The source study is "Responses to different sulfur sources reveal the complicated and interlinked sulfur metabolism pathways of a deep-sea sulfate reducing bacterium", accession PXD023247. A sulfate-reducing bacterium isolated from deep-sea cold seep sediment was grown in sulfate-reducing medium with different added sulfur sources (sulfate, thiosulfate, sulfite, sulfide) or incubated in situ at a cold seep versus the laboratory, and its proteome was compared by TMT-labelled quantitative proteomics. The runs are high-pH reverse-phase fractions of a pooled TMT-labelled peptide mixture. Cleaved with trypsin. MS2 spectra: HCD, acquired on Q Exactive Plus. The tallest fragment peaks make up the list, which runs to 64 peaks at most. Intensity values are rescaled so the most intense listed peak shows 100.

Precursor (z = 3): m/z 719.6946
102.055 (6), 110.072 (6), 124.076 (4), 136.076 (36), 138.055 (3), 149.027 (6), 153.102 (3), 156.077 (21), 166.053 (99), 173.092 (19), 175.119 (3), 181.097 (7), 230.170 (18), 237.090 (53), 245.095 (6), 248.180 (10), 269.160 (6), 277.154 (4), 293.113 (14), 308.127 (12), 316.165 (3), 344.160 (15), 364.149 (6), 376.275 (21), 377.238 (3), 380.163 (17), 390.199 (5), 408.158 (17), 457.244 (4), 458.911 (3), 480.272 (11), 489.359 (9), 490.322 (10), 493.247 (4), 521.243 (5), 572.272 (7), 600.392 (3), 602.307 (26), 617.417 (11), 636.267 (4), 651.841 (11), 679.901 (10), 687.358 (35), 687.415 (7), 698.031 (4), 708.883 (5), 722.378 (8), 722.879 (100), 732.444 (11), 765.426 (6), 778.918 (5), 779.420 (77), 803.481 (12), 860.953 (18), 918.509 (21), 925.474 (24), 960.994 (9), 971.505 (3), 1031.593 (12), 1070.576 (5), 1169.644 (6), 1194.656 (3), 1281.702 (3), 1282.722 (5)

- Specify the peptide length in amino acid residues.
  Length: 15 residues.

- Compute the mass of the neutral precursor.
  2156.062 Da = 3 × (m/z − 1.00728).

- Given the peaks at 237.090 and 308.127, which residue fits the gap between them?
  Observed difference: 71.037. Matching residue: alanine (A). Residue mass: 71.037.

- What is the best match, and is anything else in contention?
  [TMT6plex]-C[Carbamidomethyl]PK[TMT6plex]DEDVAAIYEAAM[Oxidation]
Conf.: 99%
Other contenders: nothing close

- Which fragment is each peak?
  imm E at 102.055 | imm Y at 136.076 | y1+ at 166.053 | y2-CH4SO+ at 173.092 | intact tag at 230.170 | y2+ at 237.090 | internal-IY at 277.154 | internal-YE at 293.113 | y3+ at 308.127 | internal-YEA at 364.149 | b1+ at 390.199 | b4++ at 480.272 | b6++ at 602.307 | b7++ at 651.841 | b8++ at 687.358 | b9++ at 722.879 | b10++ at 779.420 | b11++ at 860.953 | b12++ at 925.474 | b13++ at 960.994 | b5-H2O+ at 1070.576

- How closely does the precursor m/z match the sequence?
  By calculation the m/z is 719.6918, which means an error of +3.9 ppm.

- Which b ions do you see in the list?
  b1, b4, b6, b7, b8, b9, b10, b11, b12 and b13.

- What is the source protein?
  Iron-containing alcohol dehydrogenase (DQK91_21595, A0A6P1Z9T4), residues 379 to 393.